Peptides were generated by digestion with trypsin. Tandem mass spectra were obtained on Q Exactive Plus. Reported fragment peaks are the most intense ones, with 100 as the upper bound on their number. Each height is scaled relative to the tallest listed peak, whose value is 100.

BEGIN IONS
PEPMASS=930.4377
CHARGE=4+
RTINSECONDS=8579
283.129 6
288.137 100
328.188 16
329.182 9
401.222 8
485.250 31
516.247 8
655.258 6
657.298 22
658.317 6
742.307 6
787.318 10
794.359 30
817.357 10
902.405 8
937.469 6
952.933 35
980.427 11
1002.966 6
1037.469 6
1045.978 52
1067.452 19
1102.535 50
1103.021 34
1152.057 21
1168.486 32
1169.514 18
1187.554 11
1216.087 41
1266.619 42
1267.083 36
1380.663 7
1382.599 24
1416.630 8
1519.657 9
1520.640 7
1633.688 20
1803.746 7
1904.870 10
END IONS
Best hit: GMVLDENSNNLTGAVISVTGINHDVTSGEHGDYFR, 99%
PTMs: none
Calculated mass: 3717.7329 Da
Mass error: -3.0 ppm
Backbone bonds with an ion: 19 of 34
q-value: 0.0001
Residues the ladder does not order: G1-V3, E6-L11, G13-A14, S17-V18, G20-I21, D24-V25, G28-E29, G31-D32, Y33-R35
Peak assignments:
b3: 288.137
int. VLD: 328.188
int. NLT: 329.182
b4: 401.222
y3: 485.250
b5: 516.247
y5: 657.298
b7-NH3: 742.307
y6: 794.359
y14++: 817.357
y16++: 902.405
y17++: 952.933
y8: 980.427
y19-NH3++: 1037.469
y19++: 1045.978
y9: 1067.452
y20++: 1102.535
y21++: 1152.057
y10: 1168.486
b11-H2O: 1169.514
b11: 1187.554
y23++: 1216.087
y24++: 1266.619
y12: 1382.599
b14: 1416.630
y13: 1519.657
y14: 1633.688
y17: 1904.870